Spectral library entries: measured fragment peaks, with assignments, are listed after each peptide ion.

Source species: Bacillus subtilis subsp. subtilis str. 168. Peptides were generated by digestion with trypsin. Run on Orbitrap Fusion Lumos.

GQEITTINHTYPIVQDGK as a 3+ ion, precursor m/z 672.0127
129.0658 108
129.1022 90 y1-H2O
141.0658 83
147.1128 62 y1
148.1035 54
148.1248 78
148.1318 53
152.0342 60
169.0607 308 b2-NH3
178.2811 314
183.1491 52
186.0873 640 b2
204.1343 128 y2
298.1035 143 b3-NH3
315.1300 365 b3
319.1612 75 y3
378.7163 185 y7++
383.1929 55
428.2145 57 b4
447.2196 77 y4
529.2612 56 b5
546.2872 76 y5
630.3087 60 b6
660.6682 147
666.0102 54 p-H2O+++
666.3417 160 p-NH3+++
692.8651 112 y12++
743.3881 200 b7
756.4257 420 y7
785.4064 52 y14-NH3++
793.9128 506 y14++
794.4147 548 y14++ 13C
842.4484 63
850.4547 548 y15++
862.4241 62
905.9705 190 y16-H2O++
914.9761 999 y16++
919.4872 90 y8
1020.5381 99 y9
1073.5273 55
Confidence in the match: near certain, 99%

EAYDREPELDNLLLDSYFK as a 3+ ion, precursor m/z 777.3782
173.0918 96 a2
178.2824 232
219.1490 135
247.1438 109
294.1811 120 y2
343.1609 74 internal LDN
457.2451 87 y3
544.2767 161 y4
609.7671 91 b10++
659.3036 437 y5
666.7890 246 b11++
709.3336 75
714.3257 307 b12-H2O++
723.3310 477 b12++
746.3107 268 b6-H2O
764.3212 106 b6
765.7000 105
771.3707 93 p-H2O+++
771.7051 155 p-NH3+++
772.3873 917 y6
779.8727 190 b13++
836.4144 76 b14++
885.4720 999 y7
961.4488 86
961.9502 115
972.4061 308 b8-H2O
990.4172 186 b8
998.5560 130 y8
1042.9801 168
1043.4813 262
1065.5233 145 y17++
1085.4912 99 b9-H2O
1103.5015 72 b9
1112.5994 133 y9
1200.5179 73 b10-H2O
1201.5203 76 b10-H2O 13C
1218.5281 125 b10
1227.6272 153 y10
1314.5621 159 b11-H2O
1332.5713 149 b11
Confidence in the match: near certain, 99%

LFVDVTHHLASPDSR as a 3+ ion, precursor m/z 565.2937
120.0808 158 F immonium
175.1189 39 y1
178.2810 329
201.1237 28 internal VT
233.1649 369 a2
261.1599 188 b2
262.1512 251 y2
324.1305 29
467.7403 32
474.2299 26 y4
478.5761 51 y13+++
510.2550 52 y9++
516.3147 102
527.5991 57 y14+++
531.7905 36 b9++
553.2971 30
558.9706 35
559.6339 44
560.7776 35 y10++
561.2639 64 y5
577.3140 30
610.3145 41 y11++
615.3825 27
632.3005 75 y6
645.3012 50
667.8272 272 y12++
681.6857 42
702.4163 26
716.8654 81 b13++
717.3615 999 y13++
732.8896 53
745.3845 39 y7
759.4373 38
790.8946 155 y14++
797.9094 25
882.4452 46 y8
888.4781 37
1173.5732 41
1391.4167 28
1544.6096 28
Confidence in the match: near certain, 99%